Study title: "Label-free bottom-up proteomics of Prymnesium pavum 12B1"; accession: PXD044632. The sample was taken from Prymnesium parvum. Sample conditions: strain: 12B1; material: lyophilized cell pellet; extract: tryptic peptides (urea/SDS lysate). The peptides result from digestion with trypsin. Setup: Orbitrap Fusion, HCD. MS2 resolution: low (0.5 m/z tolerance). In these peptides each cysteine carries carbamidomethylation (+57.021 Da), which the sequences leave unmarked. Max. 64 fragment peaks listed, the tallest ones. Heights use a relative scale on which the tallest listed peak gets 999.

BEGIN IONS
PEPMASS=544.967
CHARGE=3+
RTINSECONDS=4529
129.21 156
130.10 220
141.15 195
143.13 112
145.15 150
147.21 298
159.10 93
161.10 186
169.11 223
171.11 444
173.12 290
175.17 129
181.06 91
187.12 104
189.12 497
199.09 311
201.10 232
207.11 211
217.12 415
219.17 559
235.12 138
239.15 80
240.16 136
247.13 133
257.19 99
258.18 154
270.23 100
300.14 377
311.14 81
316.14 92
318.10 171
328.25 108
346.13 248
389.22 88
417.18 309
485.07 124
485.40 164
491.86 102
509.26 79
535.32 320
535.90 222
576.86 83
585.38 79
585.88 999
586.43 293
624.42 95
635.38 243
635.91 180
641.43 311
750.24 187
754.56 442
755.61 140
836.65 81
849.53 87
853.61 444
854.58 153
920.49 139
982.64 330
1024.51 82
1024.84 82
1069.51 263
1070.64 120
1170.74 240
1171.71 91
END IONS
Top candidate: ESFVTSEVIRPLQK (confidence 99%)
PTMs: none
Elemental formula: C73H121N19O23
Calculated monoisotopic mass: 1631.8883 Da
Share of listed intensity explained: 47%
Backbone bonds with an ion: 10 of 13
Protein: BRK domain-containing protein (AB1Y20_013409, A0AB34IFQ7)
Location: 1063-1076
Species: Prymnesium parvum
Order taken from the database: E1-S2, P11-Q13
Ion assignments: y1-17 130.10, y1 147.21, a2 189.12, b2-18 199.09, b2 217.12, y2-18 257.19, y2-17 258.18, b3-18 346.13, y4 485.40, y8(2+) 491.86, y9(2+) 535.32, y10(2+) 585.88, y5-17 624.42, y11(2+) 635.38, y5 641.43, y6 754.56, y6 isotope 755.61, y7 853.61, y7 isotope 854.58, y8 982.64, y10 1170.74, y10 isotope 1171.71